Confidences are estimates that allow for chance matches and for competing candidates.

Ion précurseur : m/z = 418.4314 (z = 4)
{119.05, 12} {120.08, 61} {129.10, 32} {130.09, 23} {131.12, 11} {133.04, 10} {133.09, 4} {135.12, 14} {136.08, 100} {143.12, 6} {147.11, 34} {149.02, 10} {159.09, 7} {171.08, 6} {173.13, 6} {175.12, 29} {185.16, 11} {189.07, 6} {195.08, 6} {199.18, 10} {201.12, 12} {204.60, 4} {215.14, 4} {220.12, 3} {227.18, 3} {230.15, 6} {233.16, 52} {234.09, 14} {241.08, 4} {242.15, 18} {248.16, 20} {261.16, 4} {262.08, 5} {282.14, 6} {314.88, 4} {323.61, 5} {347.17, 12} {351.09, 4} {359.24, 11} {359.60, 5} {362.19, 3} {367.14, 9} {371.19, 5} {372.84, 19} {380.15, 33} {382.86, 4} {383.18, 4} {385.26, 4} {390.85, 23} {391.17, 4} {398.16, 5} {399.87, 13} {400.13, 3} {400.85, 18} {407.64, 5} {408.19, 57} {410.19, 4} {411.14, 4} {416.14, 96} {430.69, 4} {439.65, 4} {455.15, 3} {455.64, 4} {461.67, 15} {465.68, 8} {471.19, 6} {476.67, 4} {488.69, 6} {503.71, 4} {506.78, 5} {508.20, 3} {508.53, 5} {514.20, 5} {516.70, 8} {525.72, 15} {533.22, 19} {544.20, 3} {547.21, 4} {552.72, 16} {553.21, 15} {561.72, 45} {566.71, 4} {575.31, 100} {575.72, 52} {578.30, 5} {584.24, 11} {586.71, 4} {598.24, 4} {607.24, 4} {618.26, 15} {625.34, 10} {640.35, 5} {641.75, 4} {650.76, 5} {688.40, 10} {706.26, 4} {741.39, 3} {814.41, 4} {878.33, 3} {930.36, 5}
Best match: IQESYGDVYGIC(cam)TK with a calcium ion in place of two protons (+37.947 Da) (unlocalised)
Estimated confidence: highly likely
Runners-up: none found
Explained peaks:
- 147.11: y1
- 248.16: y2
- 408.19: y3
- 204.60: y3(2+)
- 578.30: y5
- 525.72: y9(2+)
- 607.24: y10(2+)
- 650.76: y11(2+)
- 242.15: b2
- 371.19: b3
- 129.10: y1-H2O
- 130.09: y1-NH3
- 230.15: y2-H2O
- 391.17: y3-NH3
- 488.69: y8-NH3(2+)
- 516.70: y9-H2O(2+)
- 598.24: y10-H2O(2+)
- 641.75: y11-H2O(2+)
- 508.20: int. QESY
- 133.04: imm(C(cam))
- 136.08: imm(Y)

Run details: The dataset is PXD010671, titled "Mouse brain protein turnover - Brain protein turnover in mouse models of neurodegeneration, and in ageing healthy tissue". The sample under study is from Mus musculus. Recorded for this sample: medium: heavy lysine (13C6-lysine) diet. enzyme=trypsin. The instrument in this experiment was Q Exactive; ions were fragmented by HCD.